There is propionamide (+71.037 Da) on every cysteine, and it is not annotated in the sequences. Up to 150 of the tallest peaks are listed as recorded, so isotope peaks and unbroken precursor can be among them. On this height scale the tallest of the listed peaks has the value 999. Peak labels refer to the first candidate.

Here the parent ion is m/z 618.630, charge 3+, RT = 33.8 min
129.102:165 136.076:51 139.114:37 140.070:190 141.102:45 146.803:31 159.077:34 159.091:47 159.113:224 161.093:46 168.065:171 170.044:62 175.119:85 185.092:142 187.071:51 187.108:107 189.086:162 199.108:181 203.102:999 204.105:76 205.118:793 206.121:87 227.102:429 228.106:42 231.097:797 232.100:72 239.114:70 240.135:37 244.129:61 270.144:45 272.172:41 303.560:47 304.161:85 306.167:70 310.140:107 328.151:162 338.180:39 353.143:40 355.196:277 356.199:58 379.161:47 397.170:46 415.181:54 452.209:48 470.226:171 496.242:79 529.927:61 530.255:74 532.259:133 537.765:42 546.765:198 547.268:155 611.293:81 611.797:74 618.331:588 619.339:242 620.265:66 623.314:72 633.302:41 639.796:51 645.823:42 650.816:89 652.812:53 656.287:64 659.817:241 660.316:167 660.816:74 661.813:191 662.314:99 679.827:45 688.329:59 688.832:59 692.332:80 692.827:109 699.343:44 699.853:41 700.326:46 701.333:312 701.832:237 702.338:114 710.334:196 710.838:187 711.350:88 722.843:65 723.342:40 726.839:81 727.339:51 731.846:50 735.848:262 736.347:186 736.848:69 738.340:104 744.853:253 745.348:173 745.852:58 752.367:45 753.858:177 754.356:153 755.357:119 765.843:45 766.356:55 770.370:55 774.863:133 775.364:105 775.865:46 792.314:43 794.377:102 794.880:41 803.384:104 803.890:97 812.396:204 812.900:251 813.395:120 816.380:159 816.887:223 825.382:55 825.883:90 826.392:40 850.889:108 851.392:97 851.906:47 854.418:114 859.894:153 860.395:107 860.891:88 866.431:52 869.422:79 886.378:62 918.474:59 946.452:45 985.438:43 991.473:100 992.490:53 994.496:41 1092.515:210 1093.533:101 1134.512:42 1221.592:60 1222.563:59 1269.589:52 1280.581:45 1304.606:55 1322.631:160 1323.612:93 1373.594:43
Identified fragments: 991.473 is y8+ | 496.242 is y8++ | 1221.592 is y10+ | 611.293 is y10++ | 1322.631 is y11+ | 661.813 is y11++ | 532.259 is b4+ | 633.302 is b5+ | 129.102 is y1-H2O+ | 1304.606 is y11-H2O+ | 652.812 is y11-H2O++ | 611.797 is y10++ isotope | 662.314 is y11++ isotope
Rank 1: REVM[Oxidation]TTEEMKNNVEK
Est. probability: 60%
Not ruled out: none

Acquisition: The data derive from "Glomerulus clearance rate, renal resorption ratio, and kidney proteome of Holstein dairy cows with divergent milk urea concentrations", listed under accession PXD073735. Organism: Bos taurus. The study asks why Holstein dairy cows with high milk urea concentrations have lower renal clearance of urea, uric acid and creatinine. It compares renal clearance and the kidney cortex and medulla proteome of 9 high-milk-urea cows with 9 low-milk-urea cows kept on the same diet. Experimental condition: strain: German Holstein; material: kidney cortex and medulla; medium: total mixed ration, 15% crude protein. Cleavage enzyme: trypsin. Run on Q Exactive HF.